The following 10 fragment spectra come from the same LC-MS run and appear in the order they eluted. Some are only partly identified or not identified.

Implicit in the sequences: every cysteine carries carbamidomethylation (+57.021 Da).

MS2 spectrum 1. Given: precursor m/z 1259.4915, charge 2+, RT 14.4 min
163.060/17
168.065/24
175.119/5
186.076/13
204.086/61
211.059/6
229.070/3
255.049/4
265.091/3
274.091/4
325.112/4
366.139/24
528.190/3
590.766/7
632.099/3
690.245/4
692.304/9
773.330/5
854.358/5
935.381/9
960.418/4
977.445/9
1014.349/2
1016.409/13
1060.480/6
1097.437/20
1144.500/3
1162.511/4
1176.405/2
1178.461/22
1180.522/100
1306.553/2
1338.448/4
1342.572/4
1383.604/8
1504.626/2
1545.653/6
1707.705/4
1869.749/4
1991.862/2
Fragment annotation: none made
First choice: no peptide assigned
Measured neutral mass: 2516.968 Da

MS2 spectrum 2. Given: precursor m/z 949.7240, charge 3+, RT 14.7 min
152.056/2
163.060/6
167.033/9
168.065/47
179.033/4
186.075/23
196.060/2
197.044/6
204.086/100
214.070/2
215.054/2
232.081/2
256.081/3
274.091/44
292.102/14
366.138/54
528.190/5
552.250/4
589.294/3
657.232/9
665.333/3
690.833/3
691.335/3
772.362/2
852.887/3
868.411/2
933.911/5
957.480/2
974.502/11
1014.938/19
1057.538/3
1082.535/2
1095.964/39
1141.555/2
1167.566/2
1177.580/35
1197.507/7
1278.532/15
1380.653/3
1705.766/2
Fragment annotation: 168.065 is HexNAc-2H2O | 186.075 is HexNAc-H2O | 204.086 is HexNAc | 274.091 is NeuAc-H2O | 292.102 is NeuAc | 366.138 is HexHexNAc | 528.190 is Hex2HexNAc | 552.250 is b5 | 589.294 is Y1²⁺ | 657.232 is HexHexNAcNeuAc | 665.333 is b6 | 690.833 is Y2²⁺ | 691.335 is Y2²⁺ iso1 | 852.887 is Y4²⁺ | 933.911 is Y5²⁺ | 974.502 is Y0 | 1177.580 is Y1 | 1380.653 is Y2
First choice: NQTHAIYK with an N-glycan of about 1873 Da, composition not settled (prob. 90%)
Measured neutral mass: 2846.150 Da

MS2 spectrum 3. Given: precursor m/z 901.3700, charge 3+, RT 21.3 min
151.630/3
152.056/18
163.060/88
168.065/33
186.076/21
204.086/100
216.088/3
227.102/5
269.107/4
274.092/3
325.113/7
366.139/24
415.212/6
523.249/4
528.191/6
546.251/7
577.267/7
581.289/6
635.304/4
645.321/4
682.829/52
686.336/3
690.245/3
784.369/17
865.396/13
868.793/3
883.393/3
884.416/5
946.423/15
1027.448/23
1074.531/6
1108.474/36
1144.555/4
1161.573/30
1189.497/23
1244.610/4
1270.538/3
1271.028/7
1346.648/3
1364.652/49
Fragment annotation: 168.065 is HexNAc-2H2O | 186.076 is HexNAc-H2O | 204.086 is HexNAc | 269.107 is internal-MH | 366.139 is HexHexNAc | 415.212 is y3 | 523.249 is Y2³⁺ | 528.191 is Hex2HexNAc | 546.251 is y4 | 577.267 is Y3³⁺ | 581.289 is Y0²⁺ | 645.321 is y5 | 682.829 is Y1²⁺ | 784.369 is Y2²⁺ | 865.396 is Y3²⁺ | 884.416 is b8 | 946.423 is Y4²⁺ | 1027.448 is Y5²⁺ | 1161.573 is Y0 | 1364.652 is Y1
First choice: NSTTLVMHMK carrying about 1541 Da of N-glycan of unsettled composition (prob. 90%)
Measured neutral mass: 2701.088 Da

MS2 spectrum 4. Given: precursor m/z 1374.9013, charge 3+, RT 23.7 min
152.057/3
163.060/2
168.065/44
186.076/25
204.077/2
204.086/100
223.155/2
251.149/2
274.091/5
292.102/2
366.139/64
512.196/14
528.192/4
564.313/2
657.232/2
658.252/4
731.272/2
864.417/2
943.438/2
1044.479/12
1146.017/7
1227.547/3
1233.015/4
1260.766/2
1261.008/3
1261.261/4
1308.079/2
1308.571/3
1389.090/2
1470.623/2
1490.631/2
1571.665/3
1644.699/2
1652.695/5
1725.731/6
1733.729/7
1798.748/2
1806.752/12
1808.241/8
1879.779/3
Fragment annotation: none made
First choice: none found
Measured neutral mass: 4121.682 Da

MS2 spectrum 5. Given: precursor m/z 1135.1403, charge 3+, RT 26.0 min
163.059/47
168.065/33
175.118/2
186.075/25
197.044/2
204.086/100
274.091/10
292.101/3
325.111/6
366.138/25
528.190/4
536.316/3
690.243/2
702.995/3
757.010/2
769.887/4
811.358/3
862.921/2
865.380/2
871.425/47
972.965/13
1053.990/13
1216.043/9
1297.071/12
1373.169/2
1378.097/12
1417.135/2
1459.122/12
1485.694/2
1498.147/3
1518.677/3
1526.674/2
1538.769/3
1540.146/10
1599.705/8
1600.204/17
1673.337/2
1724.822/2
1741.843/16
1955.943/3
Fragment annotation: none made
First choice: unknown
Measured neutral mass: 3402.399 Da

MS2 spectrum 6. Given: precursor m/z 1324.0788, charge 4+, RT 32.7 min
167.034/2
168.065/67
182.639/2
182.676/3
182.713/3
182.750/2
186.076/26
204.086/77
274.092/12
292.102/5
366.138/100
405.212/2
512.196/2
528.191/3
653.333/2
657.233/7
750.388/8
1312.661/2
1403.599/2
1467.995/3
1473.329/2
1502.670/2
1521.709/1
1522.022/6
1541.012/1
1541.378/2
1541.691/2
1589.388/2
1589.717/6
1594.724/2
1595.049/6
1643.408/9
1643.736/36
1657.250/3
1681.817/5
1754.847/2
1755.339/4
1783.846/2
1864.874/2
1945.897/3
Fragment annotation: none made
First choice: no reliable match
Measured neutral mass: 5292.286 Da

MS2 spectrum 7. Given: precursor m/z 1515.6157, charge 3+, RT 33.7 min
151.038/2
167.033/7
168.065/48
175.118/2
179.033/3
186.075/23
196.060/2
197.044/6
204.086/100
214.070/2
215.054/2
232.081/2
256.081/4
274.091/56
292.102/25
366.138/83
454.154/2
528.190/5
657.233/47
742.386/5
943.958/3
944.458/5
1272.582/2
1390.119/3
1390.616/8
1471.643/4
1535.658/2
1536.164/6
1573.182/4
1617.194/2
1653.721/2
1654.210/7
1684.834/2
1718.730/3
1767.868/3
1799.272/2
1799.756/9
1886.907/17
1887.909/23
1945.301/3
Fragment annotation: none made
First choice: unidentified
Measured neutral mass: 4543.825 Da

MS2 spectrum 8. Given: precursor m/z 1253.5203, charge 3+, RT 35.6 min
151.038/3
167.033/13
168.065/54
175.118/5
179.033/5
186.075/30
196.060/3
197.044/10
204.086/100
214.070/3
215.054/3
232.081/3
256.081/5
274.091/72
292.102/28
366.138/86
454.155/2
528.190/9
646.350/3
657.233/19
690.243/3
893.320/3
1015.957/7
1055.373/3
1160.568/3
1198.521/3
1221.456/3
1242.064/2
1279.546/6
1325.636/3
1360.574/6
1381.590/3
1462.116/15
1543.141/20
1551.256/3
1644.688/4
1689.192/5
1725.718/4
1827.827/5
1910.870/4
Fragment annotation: none made
First choice: no confident match
Measured neutral mass: 3757.539 Da

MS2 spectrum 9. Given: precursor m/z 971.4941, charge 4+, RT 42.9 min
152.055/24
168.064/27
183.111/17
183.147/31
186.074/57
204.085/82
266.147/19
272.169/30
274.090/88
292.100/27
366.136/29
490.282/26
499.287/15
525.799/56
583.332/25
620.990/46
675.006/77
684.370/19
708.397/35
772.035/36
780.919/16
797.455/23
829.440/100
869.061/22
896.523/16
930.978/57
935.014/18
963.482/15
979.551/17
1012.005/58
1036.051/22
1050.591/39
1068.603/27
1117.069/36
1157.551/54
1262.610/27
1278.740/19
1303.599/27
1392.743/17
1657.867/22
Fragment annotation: none made
First choice: none found
Measured neutral mass: 3881.947 Da

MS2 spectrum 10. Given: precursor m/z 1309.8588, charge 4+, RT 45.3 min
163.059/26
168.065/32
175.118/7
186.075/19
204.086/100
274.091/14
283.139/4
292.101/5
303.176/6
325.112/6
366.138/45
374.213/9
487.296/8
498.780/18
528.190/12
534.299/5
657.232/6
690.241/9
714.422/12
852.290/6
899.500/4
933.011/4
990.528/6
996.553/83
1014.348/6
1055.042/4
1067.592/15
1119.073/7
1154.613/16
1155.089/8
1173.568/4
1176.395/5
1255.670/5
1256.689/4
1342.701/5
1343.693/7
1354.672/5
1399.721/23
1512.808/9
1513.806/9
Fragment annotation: none made
First choice: no reliable match
Measured neutral mass: 5235.406 Da

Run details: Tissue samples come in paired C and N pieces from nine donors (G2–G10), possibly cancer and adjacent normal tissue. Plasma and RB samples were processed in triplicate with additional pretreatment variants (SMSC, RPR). Digestion protease: trypsin. Spectra were acquired by HCD fragmentation.